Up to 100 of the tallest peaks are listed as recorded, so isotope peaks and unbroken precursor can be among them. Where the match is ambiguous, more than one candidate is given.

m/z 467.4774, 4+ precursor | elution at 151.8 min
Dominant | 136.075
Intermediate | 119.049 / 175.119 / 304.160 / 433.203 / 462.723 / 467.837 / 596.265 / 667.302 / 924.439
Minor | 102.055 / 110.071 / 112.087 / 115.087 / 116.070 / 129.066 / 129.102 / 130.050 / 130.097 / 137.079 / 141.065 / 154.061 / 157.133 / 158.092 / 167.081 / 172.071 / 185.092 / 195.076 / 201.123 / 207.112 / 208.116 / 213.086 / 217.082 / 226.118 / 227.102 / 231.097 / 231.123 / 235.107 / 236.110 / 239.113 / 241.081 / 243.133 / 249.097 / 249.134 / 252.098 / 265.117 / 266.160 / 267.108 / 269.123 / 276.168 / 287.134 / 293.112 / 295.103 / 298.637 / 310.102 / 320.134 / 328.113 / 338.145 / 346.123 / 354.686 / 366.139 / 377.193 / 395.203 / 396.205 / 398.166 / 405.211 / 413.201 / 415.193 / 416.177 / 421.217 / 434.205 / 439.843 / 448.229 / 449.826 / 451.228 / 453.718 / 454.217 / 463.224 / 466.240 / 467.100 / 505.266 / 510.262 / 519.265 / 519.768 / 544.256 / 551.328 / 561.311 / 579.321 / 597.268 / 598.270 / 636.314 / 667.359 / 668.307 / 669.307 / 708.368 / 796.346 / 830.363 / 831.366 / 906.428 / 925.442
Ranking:
- KHEAIETDIYAYEER - firm
Formula: C82H123N21O29 | Explained intensity: 80% | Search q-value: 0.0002
Annotation: {"175.119": "y1", "304.160": "y2", "433.203": "y3", "596.265": "y4", "298.637": "y4^2", "667.302": "y5", "830.363": "y6", "266.160": "b2", "395.203": "b3", "579.321": "b5", "708.368": "b6", "354.686": "b6^2", "405.211": "b7^2", "924.439": "b8", "462.723": "b8^2", "519.265": "b9^2", "636.314": "b11^2", "158.092": "y1-NH3", "287.134": "y2-NH3", "415.193": "y3-H2O", "416.177": "y3-NH3", "249.134": "b2-NH3", "377.193": "b3-H2O", "448.229": "b4-H2O", "561.311": "b5-H2O", "396.205": "b7-H2O^2", "906.428": "b8-H2O", "453.718": "b8-H2O^2", "510.262": "b9-H2O^2", "551.328": "a5", "207.112": "internal-YA-CO", "213.086": "internal-ET-H2O", "217.082": "internal-TD", "231.097": "internal-ET", "235.107": "internal-YA", "239.113": "internal-HE-CO", "243.133": "internal-IE", "249.097": "internal-HE-H2O", "265.117": "internal-YE-CO", "267.108": "internal-HE", "293.112": "internal-YE", "320.134": "internal-HEA-H2O", "328.113": "internal-ETD-H2O", "338.145": "internal-HEA", "346.123": "internal-ETD", "451.228": "internal-HEAI", "102.055": "Imm-E", "110.071": "Imm-H", "112.087": "Imm-R-NH3", "136.075": "Imm-Y", "137.079": "Imm-Y iso1", "208.116": "internal-YA-CO iso1", "236.110": "internal-YA iso1", "434.205": "y3 iso1", "454.217": "b8-H2O^2 iso1", "463.224": "b8^2 iso1", "519.768": "b9^2 iso1", "597.268": "y4 iso1", "598.270": "y4 iso2", "668.307": "y5 iso1", "669.307": "y5 iso2", "831.366": "y6 iso1", "925.442": "b8 iso1"}

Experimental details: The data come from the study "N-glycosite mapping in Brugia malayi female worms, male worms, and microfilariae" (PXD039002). Source species: Brugia malayi. Conditions of this sample: material: whole worms; time: adult male; treatment: PNGase F deglycosylation in 18O water; extract: total tryptic peptides (no enrichment). Proteolysis was carried out with trypsin. Spectra from Q Exactive.